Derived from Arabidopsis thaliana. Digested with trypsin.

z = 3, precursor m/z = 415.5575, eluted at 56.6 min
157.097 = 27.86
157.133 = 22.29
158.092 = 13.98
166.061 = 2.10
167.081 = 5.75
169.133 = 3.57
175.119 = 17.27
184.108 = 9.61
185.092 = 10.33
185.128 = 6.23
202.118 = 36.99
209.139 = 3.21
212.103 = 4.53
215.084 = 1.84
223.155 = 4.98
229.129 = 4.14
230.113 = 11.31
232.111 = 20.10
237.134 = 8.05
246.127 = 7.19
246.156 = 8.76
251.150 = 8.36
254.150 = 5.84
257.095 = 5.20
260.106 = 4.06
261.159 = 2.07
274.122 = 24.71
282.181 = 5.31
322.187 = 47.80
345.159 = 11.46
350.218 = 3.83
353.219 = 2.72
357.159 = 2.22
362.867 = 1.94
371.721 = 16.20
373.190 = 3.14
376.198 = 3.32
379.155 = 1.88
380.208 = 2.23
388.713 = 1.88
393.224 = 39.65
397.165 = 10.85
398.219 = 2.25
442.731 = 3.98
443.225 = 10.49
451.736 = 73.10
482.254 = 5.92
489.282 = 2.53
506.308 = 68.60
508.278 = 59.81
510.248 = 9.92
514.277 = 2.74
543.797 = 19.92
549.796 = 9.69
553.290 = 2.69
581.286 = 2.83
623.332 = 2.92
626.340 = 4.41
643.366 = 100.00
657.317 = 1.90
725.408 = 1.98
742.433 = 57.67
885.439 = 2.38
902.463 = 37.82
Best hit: (cam)-TALC(cam)VHLFAR, probability 90%
Modified residues: carbamidomethylation on the N-terminus and carbamidomethylation on C4 | Formula: C55H89N17O14S | Backbone bonds with an ion: 9 of 9 | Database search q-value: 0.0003 | Measured neutral mass: 1243.651 Da
Fragment assignments: 175.119: y(1); 246.156: y(2); 393.224: y(3); 506.308: y(4); 643.366: y(5); 322.187: y(5)^2; 742.433: y(6); 371.721: y(6)^2; 902.463: y(7); 451.736: y(7)^2; 508.278: y(8)^2; 543.797: y(9)^2; 362.867: y(9)^3; 230.113: b(2); 158.092: y(1)-NH3; 229.129: y(2)-NH3; 376.198: y(3)-NH3; 489.282: y(4)-NH3; 626.340: y(5)-NH3; 725.408: y(6)-NH3; 885.439: y(7)-NH3; 443.225: y(7)-NH3^2; 212.103: b(2)-H2O; 202.118: a(2); 157.133: int AL-CO; 185.128: int AL; 209.139: int VH-CO; 223.155: int HL-CO; 232.111: int C(cam)V-CO; 237.134: int VH; 246.127: int LC(cam)-CO; 251.150: int HL; 260.106: int C(cam)V; 261.159: int LF; 274.122: int LC(cam); 345.159: int ALC(cam); 350.218: int VHL; 373.190: int LC(cam)V; 397.165: int C(cam)VH; 398.219: int HLF; 510.248: int LC(cam)VH